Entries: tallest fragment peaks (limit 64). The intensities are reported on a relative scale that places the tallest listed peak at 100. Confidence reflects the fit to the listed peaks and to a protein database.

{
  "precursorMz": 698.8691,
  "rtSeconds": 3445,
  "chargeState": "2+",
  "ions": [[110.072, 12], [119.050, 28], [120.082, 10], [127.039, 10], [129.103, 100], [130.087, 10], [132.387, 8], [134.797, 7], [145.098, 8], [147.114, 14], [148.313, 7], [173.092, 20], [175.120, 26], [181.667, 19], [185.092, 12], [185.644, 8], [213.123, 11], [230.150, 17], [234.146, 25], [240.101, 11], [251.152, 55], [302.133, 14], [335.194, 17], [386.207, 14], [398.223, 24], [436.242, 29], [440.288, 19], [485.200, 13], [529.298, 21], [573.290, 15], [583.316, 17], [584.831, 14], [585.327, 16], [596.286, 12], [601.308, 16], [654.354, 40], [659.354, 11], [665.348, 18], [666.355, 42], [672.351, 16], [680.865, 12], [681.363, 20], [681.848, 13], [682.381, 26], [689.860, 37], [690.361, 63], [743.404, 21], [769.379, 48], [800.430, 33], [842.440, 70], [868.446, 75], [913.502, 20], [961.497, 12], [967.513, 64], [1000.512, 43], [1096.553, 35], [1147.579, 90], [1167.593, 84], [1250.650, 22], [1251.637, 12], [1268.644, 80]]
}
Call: KTAEVVDAFTTSK (confidence 0.99)
Modified residues: none
Elemental formula: C61H101N15O22
Calculated mass: 1395.7246 Da
Precursor mass error: -0.7 ppm
Explained intensity: 54%
Bond coverage: 12 of 12
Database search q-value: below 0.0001
From protein: Probable serine protease HtrA1 (htrA1, O06291)
Position in protein: 201-213
Precursor neutral mass: 1395.724 Da
Residues whose order the peaks leave open: none
Fragment annotation: imm. F 120.082, y1-H2O 129.103, y1-NH3 130.087, int(TA-CO) 145.098, y1 147.114, int(TA) 173.092, b2-NH3 213.123, b2 230.150, y2 234.146, y3 335.194, y4 436.242, b5 529.298, b11-H2O²⁺ 573.290, y5 583.316, y6 654.354, parent-H2O²⁺ 689.860, parent-NH3²⁺ 690.361, b7 743.404, y7 769.379, y8 868.446, b9 961.497, y9 967.513, y10 1096.553, y11 1167.593, b12 1250.650, y12 1268.644

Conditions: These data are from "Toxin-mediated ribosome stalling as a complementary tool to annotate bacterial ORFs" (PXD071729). The material is from Mycobacterium tuberculosis H37Rv. The sample was digested using trypsin. Acquisition instrument: Orbitrap Eclipse.